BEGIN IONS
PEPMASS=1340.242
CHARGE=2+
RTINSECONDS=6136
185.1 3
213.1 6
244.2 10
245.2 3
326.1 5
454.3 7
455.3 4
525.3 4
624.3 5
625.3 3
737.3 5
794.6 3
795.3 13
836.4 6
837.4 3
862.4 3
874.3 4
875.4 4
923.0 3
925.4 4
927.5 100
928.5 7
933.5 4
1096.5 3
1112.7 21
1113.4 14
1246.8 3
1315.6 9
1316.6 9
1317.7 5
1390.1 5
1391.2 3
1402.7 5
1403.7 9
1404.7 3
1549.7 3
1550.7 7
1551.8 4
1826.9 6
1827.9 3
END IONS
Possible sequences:
1) LVIVDNTVYLFSPEGSAHLGIPIPK (0.90)
Mods: none
Share of listed intensity explained: 65%
Bonds covered: 9 of 24
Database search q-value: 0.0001
Source protein: Methylcrotonoyl-CoA carboxylase 1 (XELAEV_18029675mg, A0A974HI02)
Species: Xenopus laevis
Observed mass: 2678.469 Da
Stretches of unproven order: L1-V2, V4-L10, P13-A17, H18-L19, G20-I21, P22-I23, P24-K25
Peak labels: 244.2 y2, 454.3 y4, 624.3 y6, 874.3 y8, 1315.6 y13, 1402.7 y14, 1549.7 y15, 213.1 b2, 326.1 b3, 927.5 y9-H2O, 836.4 b8-H2O, 1112.7 b10-H2O, 185.1 a2, 1113.4 b10-NH3 or b21 2+, 1316.6 y13 isotope

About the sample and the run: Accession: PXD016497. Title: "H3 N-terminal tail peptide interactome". Biological source: Xenopus laevis. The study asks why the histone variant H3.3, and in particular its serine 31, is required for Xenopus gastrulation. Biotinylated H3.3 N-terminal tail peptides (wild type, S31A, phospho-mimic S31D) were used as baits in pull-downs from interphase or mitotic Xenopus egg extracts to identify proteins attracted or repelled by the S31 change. Experimental condition: material: egg extract; extract: biotinylated H3.3 N-terminal tail peptide pull-down, streptavidin beads. The enzyme used for digestion was trypsin. The measurements used Orbitrap Fusion as the mass spectrometer and HCD for fragmentation. MS2 resolution: low (0.5 m/z tolerance).